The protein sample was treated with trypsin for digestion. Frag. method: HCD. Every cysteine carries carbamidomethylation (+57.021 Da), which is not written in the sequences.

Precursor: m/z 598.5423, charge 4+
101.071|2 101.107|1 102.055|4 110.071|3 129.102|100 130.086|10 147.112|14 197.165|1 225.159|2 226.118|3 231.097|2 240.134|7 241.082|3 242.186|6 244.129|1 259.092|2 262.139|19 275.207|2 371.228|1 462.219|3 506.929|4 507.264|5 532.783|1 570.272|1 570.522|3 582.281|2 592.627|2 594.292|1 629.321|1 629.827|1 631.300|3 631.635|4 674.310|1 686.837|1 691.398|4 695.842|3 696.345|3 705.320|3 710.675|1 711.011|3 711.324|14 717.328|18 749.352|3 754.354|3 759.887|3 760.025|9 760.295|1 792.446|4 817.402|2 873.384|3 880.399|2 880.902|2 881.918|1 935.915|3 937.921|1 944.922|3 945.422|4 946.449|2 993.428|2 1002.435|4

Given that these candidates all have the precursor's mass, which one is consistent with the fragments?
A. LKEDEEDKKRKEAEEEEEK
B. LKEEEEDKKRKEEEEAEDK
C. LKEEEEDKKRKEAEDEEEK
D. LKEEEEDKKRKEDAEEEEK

Selected: B, LKEEEEDKKRKEEEEAEDK. The number of matched b and y ions is 6 for A, 17 for B, 15 for C and 15 for D.

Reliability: 0.99
Fragment ions: [(147.11, "y1"), (262.14, "y2"), (462.22, "y4"), (695.84, "y11(2+)"), (759.89, "y12(2+)"), (506.93, "y12(3+)"), (817.40, "y13(2+)"), (881.92, "y14(2+)"), (946.45, "y15(2+)"), (631.30, "y15(3+)"), (674.31, "y16(3+)"), (717.33, "y17(3+)"), (760.03, "y18(3+)"), (570.27, "y18(4+)"), (242.19, "b2"), (371.23, "b3"), (873.38, "b7"), (710.68, "b17(3+)"), (129.10, "y1-H2O"), (130.09, "y1-NH3"), (244.13, "y2-H2O"), (686.84, "y11-H2O(2+)"), (225.16, "b2-NH3"), (101.11, "imm. K"), (102.06, "imm. E"), (507.26, "y12(3+) M+1"), (631.64, "y15(3+) M+1"), (696.35, "y11(2+) M+1")]